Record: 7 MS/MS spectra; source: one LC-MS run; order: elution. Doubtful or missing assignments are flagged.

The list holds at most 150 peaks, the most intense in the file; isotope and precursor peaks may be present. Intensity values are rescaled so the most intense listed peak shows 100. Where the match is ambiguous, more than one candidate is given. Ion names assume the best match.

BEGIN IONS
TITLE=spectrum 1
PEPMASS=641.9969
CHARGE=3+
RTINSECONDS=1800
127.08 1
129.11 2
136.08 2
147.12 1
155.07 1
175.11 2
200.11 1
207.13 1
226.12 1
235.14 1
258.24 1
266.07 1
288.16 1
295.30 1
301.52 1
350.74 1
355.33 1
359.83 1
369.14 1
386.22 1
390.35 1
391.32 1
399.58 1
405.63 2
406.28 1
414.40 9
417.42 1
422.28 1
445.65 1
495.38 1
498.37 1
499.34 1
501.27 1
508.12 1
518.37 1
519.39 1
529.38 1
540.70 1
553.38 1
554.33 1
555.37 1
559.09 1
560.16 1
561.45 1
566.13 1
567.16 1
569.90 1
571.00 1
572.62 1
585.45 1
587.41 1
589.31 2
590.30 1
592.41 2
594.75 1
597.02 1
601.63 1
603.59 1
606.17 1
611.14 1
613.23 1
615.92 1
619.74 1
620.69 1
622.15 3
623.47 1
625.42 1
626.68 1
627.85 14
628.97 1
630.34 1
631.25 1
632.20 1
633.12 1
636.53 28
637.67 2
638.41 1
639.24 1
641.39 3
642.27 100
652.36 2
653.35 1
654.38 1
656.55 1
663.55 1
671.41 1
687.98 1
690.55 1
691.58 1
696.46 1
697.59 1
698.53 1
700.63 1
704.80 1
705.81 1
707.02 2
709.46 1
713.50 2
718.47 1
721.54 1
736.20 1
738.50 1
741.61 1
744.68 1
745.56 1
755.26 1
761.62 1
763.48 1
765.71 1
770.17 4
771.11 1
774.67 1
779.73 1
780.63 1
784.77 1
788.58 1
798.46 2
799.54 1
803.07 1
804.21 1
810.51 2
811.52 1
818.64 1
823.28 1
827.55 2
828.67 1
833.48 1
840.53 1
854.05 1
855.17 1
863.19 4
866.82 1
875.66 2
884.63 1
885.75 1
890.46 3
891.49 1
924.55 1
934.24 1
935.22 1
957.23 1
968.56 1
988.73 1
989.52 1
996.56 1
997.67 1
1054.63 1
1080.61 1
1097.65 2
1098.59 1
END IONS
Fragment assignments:
414.40	y7^2+
770.17	y14^2+
863.19	y16^2+ +AD
200.11	b1 +[+43.0058]-R
386.22	b3 +AD
798.46	b7
968.56	b9 +IG
1097.65	b10 +E
799.54	b7 isotope
1098.59	b10 isotope
Peptide: [+43.0058]-RADLNQGIGEPQSPSRR - highly likely
Calculated monoisotopic mass: 1922.9671 Da
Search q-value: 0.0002
Protein: EF-hand domain-containing protein D2 (Efhd2, Q9D8Y0)
Residues whose order the peaks leave open: A2-D3, L4-G7, I8-G9, P11-R17

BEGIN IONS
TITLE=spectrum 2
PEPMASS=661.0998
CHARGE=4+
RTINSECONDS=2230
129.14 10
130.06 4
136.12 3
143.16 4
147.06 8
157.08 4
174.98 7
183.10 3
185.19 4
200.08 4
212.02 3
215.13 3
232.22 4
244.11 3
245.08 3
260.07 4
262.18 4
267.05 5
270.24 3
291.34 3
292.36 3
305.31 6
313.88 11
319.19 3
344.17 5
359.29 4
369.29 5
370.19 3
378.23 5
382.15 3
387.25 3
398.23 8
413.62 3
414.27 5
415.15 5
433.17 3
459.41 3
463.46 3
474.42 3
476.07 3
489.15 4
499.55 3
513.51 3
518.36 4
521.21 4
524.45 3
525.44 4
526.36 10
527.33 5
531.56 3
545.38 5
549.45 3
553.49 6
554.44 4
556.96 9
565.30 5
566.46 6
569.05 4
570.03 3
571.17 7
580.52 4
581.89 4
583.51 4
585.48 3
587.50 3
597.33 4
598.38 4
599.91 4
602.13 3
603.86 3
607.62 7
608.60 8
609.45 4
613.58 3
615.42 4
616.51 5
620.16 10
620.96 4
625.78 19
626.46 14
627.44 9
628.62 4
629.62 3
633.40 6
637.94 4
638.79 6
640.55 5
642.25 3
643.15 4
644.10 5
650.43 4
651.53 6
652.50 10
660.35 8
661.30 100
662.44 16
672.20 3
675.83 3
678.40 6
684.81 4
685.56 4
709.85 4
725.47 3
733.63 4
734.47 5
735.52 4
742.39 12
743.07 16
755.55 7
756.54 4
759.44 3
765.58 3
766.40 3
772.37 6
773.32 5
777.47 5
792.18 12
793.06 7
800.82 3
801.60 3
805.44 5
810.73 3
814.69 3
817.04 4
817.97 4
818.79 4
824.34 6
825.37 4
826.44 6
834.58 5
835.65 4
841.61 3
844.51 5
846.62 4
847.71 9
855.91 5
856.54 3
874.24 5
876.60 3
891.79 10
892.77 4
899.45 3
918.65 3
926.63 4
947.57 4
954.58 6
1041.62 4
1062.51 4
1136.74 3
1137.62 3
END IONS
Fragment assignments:
147.06	y1 +K
262.18	y2 +D
270.24	b2 +RL
398.23	b3 +Q
526.36	b4 +Q
755.55	b6 +TQ
826.44	b7 +A
954.58	b8 +Q
834.58	b14^2+
129.14	a1 or y1-18
756.54	b6 isotope
Peptide: RLQQTQAQVDE[+57.0215]VVDIMRVNVDK - about even / RLQQTQAQVD[+57.0215]EVVDIMRVNVDK - less likely / RLQQTQAQVDEVVDIM[+57.0215]RVNVDK - less likely
Same sequence; the site is what is uncertain.

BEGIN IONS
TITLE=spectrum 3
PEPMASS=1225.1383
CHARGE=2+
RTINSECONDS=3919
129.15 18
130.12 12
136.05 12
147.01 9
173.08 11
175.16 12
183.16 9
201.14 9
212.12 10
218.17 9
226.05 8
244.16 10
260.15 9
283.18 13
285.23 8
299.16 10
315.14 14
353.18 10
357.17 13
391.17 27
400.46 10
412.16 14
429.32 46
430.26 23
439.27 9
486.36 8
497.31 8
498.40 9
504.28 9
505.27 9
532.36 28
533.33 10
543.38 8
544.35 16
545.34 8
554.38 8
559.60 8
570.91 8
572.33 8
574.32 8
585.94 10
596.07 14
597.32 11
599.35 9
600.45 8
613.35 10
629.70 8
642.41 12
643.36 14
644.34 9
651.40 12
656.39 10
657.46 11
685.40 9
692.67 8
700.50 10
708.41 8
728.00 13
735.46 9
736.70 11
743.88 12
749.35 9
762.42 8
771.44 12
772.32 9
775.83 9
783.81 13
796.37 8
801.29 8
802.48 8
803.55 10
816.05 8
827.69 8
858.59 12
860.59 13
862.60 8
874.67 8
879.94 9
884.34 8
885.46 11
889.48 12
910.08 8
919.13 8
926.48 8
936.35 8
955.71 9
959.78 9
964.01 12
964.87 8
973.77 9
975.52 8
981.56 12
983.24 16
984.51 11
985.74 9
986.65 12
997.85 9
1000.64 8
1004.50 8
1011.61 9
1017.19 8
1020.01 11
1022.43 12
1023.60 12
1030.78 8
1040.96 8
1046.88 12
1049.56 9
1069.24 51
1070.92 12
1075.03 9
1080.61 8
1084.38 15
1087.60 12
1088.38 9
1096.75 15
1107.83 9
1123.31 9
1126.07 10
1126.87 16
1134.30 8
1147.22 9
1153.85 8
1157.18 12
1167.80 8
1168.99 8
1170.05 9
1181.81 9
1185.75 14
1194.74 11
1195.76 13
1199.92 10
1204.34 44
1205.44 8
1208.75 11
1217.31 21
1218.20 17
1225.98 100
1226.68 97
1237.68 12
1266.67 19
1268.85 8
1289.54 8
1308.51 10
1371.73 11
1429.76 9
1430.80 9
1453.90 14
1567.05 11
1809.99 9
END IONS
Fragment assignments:
147.01	y1 +K
218.17	y2 +A
429.32	y4 +PN
544.35	y5 +D
657.46	y6 +I
771.44	y7 +N
1096.75	y10 +VLI
1266.67	y12 +GL
391.17	b3 +[+43.0058]-YAL
642.41	b5 +NH
129.15	y1-18
201.14	y2-17
260.15	b2-18
136.05	Y immonium
Peptide: [+43.0058]-YALNHPDTVEGLVLINIDPNAK - highly likely
Calculated monoisotopic mass: 2448.2649 Da
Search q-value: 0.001
Residues whose order the peaks leave open: Y1-L3, N4-H5, P6-E10, G11-L12, V13-I15, P19-N20

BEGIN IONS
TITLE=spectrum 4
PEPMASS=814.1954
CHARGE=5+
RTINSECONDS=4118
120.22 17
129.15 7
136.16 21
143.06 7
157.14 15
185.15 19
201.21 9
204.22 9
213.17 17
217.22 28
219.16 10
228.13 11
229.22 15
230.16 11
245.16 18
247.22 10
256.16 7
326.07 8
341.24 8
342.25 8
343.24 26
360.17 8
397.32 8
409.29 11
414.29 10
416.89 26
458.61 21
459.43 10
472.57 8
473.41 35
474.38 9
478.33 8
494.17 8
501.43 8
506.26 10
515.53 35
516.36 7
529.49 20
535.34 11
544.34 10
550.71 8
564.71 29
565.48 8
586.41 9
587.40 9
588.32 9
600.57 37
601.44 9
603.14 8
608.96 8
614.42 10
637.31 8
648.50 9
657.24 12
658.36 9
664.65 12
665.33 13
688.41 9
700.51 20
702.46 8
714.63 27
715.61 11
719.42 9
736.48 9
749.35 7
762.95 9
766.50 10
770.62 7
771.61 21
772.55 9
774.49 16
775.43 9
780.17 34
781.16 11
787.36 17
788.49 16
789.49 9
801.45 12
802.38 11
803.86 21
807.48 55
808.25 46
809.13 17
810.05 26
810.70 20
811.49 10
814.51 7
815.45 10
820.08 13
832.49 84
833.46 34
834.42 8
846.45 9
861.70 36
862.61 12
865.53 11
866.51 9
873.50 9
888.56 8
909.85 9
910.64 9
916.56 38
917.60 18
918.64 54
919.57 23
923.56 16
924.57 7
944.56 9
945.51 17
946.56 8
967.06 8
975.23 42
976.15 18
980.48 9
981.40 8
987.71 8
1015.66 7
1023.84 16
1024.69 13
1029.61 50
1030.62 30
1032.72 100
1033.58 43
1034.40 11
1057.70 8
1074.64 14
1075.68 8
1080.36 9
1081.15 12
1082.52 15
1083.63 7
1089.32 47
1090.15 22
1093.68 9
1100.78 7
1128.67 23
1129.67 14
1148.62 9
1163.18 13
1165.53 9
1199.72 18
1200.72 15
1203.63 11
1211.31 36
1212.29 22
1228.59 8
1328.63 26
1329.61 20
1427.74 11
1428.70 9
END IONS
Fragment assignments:
204.22	y2 +GK
341.24	y3 +H
529.49	y5 +ST
807.48	y7 +YD
1082.52	y9 +FQ
832.49	y13^2+
143.06	b2 +AA
256.16	b3 +I
688.41	b7
787.36	b8 +V
916.56	b9 +E
1029.61	b10 +I
515.53	b10^2+
1128.67	b11 +V
1199.72	b12 +A
600.57	b12^2+
771.61	b15^2+ +IND
820.08	b16^2+ +P
129.15	y1-18
770.62	b8-17
888.56	a9
1100.78	a11
120.22	F immonium
136.16	Y immonium
917.60	b9 isotope
1030.62	b10 isotope
1083.63	y9 isotope
1129.67	b11 isotope
1200.72	b12 isotope
Peptide: AAIC[+57.0215]SGKVEIVAINDPFIDLNYMVYM[+57.0215]FQYDSTHGK - less likely / AAIC[+57.0215]SGKVEIVAINDPFIDLNYM[+57.0215]VYMFQYDSTHGK - less likely
Same sequence; the site is what is uncertain.

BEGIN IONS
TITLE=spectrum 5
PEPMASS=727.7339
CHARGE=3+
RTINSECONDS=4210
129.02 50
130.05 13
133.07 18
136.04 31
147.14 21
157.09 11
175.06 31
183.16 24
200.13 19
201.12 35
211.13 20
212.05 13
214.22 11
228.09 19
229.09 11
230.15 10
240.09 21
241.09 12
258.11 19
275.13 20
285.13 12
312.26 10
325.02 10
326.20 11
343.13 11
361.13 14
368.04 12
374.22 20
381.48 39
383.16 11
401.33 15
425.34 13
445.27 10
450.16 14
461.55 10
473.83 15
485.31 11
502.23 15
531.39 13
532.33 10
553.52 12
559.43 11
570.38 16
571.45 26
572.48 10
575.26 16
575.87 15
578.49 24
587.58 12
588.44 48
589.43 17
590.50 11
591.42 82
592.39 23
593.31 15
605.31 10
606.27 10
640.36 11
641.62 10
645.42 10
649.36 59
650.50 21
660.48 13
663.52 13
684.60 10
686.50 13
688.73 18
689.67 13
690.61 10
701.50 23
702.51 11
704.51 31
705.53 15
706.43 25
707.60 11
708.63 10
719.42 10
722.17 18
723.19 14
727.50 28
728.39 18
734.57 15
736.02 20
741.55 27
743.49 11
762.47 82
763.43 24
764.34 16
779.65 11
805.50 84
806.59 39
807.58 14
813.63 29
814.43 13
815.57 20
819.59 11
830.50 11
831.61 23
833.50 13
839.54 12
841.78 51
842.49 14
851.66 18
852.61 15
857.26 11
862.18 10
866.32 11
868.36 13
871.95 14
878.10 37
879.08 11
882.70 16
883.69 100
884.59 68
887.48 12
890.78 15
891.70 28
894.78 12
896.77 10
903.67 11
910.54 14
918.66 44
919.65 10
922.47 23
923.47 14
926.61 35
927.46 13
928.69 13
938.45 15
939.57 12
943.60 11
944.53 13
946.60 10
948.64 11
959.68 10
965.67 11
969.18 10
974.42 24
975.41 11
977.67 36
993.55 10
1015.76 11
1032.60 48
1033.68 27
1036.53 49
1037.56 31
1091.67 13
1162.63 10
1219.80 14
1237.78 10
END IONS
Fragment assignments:
147.14	y1 +K
591.42	y5
704.51	y6 +L
805.50	y7 +T
918.66	y8 +I
1032.60	y9 +N
214.22	b2 +[+43.0058]-GL
649.36	b6
762.47	b7 +I
922.47	b8 +C[+57.0215]
1036.53	b9 +N
200.13	y2-18
201.12	y2-17
686.50	y6-18
136.04	Y immonium
592.39	y5 isotope
650.50	b6 isotope
705.53	y6 isotope
763.43	b7 isotope
806.59	y7 isotope
919.65	y8 isotope
923.47	b8 isotope
1033.68	y9 isotope
1037.56	b9 isotope
Peptide: [+43.0058]-GLVHQAIC[+57.0215]NLNITLPIYAK - more likely than not

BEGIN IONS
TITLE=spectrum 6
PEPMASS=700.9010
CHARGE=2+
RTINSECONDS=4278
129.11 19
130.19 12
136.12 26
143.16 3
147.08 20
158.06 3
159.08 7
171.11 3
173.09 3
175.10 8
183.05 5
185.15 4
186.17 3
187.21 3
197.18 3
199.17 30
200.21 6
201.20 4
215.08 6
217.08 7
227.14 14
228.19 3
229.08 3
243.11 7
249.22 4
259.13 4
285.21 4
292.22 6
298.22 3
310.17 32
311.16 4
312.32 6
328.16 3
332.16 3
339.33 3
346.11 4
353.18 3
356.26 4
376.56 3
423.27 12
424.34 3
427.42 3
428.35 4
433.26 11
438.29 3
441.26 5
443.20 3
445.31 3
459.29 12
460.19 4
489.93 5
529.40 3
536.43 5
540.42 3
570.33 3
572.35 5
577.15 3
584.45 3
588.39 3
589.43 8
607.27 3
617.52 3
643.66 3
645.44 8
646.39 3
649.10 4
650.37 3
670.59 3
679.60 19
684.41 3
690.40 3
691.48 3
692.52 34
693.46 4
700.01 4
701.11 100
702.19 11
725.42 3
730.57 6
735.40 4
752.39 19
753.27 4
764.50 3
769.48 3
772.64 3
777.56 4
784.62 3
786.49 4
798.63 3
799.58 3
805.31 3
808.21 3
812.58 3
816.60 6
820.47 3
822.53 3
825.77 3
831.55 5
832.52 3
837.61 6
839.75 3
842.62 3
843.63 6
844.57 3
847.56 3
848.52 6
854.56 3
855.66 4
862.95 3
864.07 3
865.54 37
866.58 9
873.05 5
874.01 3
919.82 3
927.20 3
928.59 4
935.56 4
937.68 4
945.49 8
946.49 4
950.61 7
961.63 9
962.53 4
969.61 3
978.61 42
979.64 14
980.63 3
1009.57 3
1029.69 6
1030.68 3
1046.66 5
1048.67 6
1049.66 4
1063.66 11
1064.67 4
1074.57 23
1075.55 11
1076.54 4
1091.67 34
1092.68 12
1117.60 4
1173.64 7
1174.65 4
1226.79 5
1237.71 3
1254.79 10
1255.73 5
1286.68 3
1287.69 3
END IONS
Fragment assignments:
147.08	y1 +K
310.17	y2 +Y
423.27	y3 +L
536.43	y4 +L
812.58	y6 +YI
589.43	b4
752.39	b5 +Y
865.54	b6 +I
978.61	b7 +L
1091.67	b8 +L
1254.79	b9 +Y
129.11	y1-18
292.22	y2-18
443.20	b3-17
572.35	b4-17
735.40	b5-17
847.56	b6-18
1237.71	b9-17
285.21	a2
950.61	a7
136.12	Y immonium
424.34	y3 isotope
753.27	b5 isotope
866.58	b6 isotope
979.64	b7 isotope
1092.68	b8 isotope
1255.73	b9 isotope
Peptide: [+43.0058]-RLFEYILLYK - more likely than not

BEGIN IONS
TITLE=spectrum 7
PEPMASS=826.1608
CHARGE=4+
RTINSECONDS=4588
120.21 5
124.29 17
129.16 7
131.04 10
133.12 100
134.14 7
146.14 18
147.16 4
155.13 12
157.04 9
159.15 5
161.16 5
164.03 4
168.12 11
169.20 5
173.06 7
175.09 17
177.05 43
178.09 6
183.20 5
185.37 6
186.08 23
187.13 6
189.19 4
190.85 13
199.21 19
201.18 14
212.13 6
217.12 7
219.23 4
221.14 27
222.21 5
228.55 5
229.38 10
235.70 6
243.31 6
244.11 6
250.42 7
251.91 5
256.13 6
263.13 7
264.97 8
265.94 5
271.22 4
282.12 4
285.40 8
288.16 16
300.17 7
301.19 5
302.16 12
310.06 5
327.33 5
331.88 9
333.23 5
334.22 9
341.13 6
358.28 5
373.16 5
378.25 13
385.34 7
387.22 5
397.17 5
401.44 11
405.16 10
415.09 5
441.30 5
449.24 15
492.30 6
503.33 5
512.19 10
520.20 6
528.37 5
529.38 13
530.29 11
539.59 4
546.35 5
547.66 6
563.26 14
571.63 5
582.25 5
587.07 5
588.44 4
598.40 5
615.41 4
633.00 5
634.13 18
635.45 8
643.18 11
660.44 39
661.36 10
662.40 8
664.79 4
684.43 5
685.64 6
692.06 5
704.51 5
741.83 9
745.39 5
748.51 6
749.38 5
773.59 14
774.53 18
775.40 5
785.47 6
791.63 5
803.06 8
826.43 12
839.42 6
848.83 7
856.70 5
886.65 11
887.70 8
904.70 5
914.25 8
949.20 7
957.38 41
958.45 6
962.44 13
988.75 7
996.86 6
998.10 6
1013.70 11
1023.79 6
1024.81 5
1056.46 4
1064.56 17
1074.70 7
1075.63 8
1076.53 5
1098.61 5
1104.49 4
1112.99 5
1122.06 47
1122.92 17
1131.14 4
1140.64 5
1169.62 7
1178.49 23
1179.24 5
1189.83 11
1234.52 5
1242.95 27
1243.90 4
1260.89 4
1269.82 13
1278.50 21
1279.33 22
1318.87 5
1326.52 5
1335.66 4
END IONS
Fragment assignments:
175.09	y1 +R
288.16	y2 +L
401.44	y3 +L
201.18	y3^2+
529.38	y4 +Q
660.44	y5 +M
773.59	y6 +I
886.65	y7 +L
1074.70	y9 +ST
1189.83	y10 +D
957.38	y16^2+
1013.70	y17^2+ +L
1122.06	y19^2+ +DT
1178.49	y20^2+ +L
1242.95	y21^2+ +E
1278.50	y22^2+ +A
186.08	b2 +[+43.0058]-AA
333.23	b3 +F
563.26	b5 +DD
634.13	b6 +A
157.04	y1-18
168.12	b2-18
120.21	F immonium
661.36	y5 isotope
Peptide: [+43.0058]-AAFDDAIAELDTLSEESYKDSTLIMQLLR - highly likely
Calculated monoisotopic mass: 3300.6072 Da
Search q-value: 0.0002
Protein: 14-3-3 protein epsilon (Ywhae, P62259)
Residues whose order the peaks leave open: A1-A2, D11-T12, S14-K19, S21-T22

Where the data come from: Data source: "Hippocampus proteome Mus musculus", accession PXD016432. Taxon: Mus musculus. Proteins were cut into peptides with trypsin. Instrument: Orbitrap Fusion ETD; fragmentation: HCD. Low-resolution MS/MS; allow 0.5 m/z on fragment masses.